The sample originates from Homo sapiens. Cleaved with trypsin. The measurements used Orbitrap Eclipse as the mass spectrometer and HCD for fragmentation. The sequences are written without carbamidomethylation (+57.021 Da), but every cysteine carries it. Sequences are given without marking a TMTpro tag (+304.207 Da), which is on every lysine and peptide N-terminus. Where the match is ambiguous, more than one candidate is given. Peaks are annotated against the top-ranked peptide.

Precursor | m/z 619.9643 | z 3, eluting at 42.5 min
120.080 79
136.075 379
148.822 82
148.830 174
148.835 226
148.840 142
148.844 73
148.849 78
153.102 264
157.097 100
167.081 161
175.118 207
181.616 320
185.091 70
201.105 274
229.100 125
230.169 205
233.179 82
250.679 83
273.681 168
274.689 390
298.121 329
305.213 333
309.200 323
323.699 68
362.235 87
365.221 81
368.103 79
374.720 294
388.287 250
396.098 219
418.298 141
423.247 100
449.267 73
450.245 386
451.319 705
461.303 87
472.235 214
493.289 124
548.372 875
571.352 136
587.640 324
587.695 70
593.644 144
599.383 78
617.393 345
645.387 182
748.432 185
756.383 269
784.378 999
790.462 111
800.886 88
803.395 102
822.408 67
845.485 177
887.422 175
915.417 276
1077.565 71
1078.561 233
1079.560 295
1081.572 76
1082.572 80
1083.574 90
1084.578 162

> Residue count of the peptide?
11 residues in total.

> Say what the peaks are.
451.32,y1 +K
548.37,y2 +P
274.69,y2²⁺
472.24,y5²⁺ +PMS(ph)
362.24,b1 +G
449.27,b2 +S
784.38,b5 +GDY
915.42,b6 +M
617.39,y3-H3PO4
309.20,y3-H3PO4²⁺
748.43,y4-H3PO4
374.72,y4-H3PO4²⁺
845.49,y5-H3PO4
423.25,y5-H3PO4²⁺
756.38,a5
887.42,a6
201.11,int(MP-CO)
229.10,int(MP)
396.10,int(PMS(ph))
136.08,Y immonium
305.21,intact tag

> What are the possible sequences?
GSGDYMPMS(ph)PK, confident

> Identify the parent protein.
Insulin receptor substrate 1 (IRS1, P35568), residues 628 to 638.

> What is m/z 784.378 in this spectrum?
Peak at m/z 784.378, assigned b5: the first 5 residues (GSGDY), charge 1+.

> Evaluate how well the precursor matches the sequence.
Theory gives m/z 619.9639; the error is then +0.6 ppm.